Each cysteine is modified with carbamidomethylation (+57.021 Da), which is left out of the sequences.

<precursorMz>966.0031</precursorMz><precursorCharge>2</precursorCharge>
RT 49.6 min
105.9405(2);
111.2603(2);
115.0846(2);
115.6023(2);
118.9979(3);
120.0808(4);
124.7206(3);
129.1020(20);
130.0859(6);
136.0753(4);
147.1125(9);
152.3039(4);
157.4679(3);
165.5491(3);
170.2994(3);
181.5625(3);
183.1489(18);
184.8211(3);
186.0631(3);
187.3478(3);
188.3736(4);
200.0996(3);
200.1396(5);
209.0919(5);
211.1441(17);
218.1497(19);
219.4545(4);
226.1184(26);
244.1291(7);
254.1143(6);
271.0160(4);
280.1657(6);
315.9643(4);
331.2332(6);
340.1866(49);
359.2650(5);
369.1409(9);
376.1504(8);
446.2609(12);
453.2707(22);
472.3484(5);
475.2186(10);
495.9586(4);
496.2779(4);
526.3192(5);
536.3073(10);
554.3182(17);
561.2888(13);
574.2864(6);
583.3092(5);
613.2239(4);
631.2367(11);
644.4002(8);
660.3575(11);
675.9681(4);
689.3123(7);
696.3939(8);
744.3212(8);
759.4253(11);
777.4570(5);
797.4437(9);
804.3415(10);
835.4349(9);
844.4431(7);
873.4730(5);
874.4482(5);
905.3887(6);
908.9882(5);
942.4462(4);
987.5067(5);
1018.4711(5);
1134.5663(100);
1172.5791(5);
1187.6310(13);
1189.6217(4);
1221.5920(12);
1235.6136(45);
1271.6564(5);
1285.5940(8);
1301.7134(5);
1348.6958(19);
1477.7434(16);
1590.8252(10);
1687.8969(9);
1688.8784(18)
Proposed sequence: DKPLELTPYDVVDDIAK (secure, 99%)
PTMs: none
Matched intensity: 68%
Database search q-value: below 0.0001
Measured neutral mass: 1929.992 Da
Assignments: y1-18 = 129.1020, y1-17 = 130.0859, imm Y = 136.0753, y1 = 147.1125, PL-28 internal = 183.1489, y2-18 = 200.1396, PL internal = 211.1441, y2 = 218.1497, b2-18 = 226.1184, b2 = 244.1291, y3 = 331.2332, PLE internal = 340.1866, PYD internal = 376.1504, y4 = 446.2609, PLEL internal = 453.2707, PYDV internal = 475.2186, PLELT internal = 554.3182, y5 = 561.2888, PYDVV internal = 574.2864, b5 = 583.3092, y6 = 660.3575, PYDVVD internal = 689.3123, b6 = 696.3939, y7 = 759.4253, b7 = 797.4437, y15-18^2+ = 835.4349, y15^2+ = 844.4431, y8 = 874.4482, y10 = 1134.5663, b10 = 1172.5791, y11 = 1235.6136, b11 = 1271.6564, y12 = 1348.6958, y13 = 1477.7434, y14 = 1590.8252, y15 = 1687.8969

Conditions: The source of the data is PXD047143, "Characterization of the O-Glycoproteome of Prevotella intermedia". The biological material was derived from Prevotella intermedia ATCC 25611 = DSM 20706. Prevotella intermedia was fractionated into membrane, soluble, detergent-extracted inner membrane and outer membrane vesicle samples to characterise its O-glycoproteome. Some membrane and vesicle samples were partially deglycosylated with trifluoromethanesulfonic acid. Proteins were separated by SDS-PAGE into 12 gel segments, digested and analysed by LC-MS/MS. Sample details: strain: ATCC 25611. Cleavage enzyme: trypsin. Instrument: Orbitrap Fusion Lumos.